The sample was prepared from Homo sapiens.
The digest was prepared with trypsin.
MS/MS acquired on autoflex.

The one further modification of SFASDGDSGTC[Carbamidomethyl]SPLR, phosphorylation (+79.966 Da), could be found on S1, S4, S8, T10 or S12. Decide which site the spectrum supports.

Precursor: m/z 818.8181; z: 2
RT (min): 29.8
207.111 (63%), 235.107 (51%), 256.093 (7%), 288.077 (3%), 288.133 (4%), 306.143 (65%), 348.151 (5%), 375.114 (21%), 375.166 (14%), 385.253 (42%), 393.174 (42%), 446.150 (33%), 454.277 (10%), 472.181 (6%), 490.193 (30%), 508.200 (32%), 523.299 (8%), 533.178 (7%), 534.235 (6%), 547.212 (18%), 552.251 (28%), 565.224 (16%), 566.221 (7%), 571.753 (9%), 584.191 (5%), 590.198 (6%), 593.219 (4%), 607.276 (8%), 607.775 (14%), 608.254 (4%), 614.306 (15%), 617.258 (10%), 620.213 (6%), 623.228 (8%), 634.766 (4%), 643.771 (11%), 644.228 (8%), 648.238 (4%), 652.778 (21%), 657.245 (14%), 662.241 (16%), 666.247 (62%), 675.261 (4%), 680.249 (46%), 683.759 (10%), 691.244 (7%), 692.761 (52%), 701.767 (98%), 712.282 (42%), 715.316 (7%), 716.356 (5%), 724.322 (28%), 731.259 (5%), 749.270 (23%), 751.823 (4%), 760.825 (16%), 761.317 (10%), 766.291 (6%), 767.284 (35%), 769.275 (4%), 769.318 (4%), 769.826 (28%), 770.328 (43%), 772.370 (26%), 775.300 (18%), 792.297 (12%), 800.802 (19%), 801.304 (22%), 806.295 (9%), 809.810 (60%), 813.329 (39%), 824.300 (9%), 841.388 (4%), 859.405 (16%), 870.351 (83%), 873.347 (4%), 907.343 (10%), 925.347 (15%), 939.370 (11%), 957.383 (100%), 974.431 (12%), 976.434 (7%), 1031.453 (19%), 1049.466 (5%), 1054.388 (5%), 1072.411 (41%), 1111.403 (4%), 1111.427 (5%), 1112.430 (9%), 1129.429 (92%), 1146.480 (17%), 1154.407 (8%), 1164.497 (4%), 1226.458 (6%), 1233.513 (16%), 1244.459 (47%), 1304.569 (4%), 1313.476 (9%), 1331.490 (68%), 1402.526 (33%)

The modified site is S12, giving SFASDGDSGTC[Carbamidomethyl]S[Phospho]PLR. Compatible with y4 at 552.251, y5 at 712.282 and b10 at 925.347: S12. Not compatible: T10. Ion(s) y5 at 712.282, y6 at 813.329 and y7 at 870.351: match for S12, no match for S8. Fits S12, not S4: y7 at 870.351, y8 at 957.383 and y10 at 1129.429.

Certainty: 99%
Annotation: 207.11 a2; 235.11 b2; 288.13 b3-H2O; 306.14 b3; 375.11 internal-SDGD; 375.17 b4-H2O; 385.25 y3; 393.17 b4; 454.28 y4-H3PO4; 490.19 b5-H2O; 508.20 b5; 534.24 y4-H2O; 547.21 b6-H2O; 552.25 y4; 565.22 b6; 614.31 y5-H3PO4; 617.26 y12-H3PO4^2; 652.78 y13-H3PO4^2; 657.25 y12-H2O^2; 662.24 b7-H2O; 666.25 y12^2; 680.25 b7; 692.76 y13-H2O^2; 701.77 y13^2; 712.28 y5; 749.27 b8-H2O; 766.29 y14-H2O^2; 767.28 b8; 769.83 prec-H3PO4^2; 770.33 prec-H3PO4^2 M+1; 772.37 y7-H3PO4; 775.30 y14^2; 806.30 b9-H2O; 809.81 prec-H2O^2; 813.33 y6; 824.30 b9; 859.41 y8-H3PO4; 870.35 y7; 907.34 b10-H2O; 925.35 b10; 939.37 y8-H2O; 957.38 y8; 974.43 y9-H3PO4; 1031.45 y10-H3PO4; 1054.39 y9-H2O; 1072.41 y9; 1111.43 y10-H2O; 1129.43 y10; 1146.48 y11-H3PO4; 1154.41 b12-H3PO4; 1226.46 y11-H2O; 1233.51 y12-H3PO4; 1244.46 y11; 1313.48 y12-H2O; 1331.49 y12; 1402.53 y13